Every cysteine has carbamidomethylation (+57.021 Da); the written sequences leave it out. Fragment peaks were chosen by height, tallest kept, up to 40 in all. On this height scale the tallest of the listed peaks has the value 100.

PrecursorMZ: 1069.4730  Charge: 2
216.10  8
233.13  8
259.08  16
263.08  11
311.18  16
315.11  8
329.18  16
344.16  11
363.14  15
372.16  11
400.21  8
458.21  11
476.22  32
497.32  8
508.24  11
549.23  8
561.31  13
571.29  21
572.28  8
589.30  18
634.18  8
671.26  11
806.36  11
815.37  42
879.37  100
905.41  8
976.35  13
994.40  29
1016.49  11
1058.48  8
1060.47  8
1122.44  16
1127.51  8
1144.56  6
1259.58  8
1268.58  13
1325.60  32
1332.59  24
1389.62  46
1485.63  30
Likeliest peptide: LSQM[Oxidation]ICGPLQDPCNM[Oxidation]DVK
Match probability: 99%
PTMs: oxidation on M4 and oxidation on M15
Backbone bonds with an ion: 8 of 17
Annotation: internal SQ at 216.10; b3-H2O at 311.18; internal SQM[Oxidation] at 363.14; b4-H2O at 458.21; b4 at 476.22; y4 at 508.24; a5 at 561.31; b5-H2O at 571.29; b5-NH3 at 572.28; b5 at 589.30; b7 at 806.36; y7 at 879.37; y8 at 994.40; b9 at 1016.49; prec-H2O 2+ at 1060.47; y9 at 1122.44; b10-NH3 at 1127.51; b10 at 1144.56; b11 at 1259.58; y11 at 1332.59; y12 at 1389.62

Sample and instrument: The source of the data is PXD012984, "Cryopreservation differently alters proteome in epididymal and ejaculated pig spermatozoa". Species sampled: Sus scrofa domesticus. Sample details: material: spermatozoa. Proteins were digested with trypsin. Mass spectrometer used: TripleTOF 5600.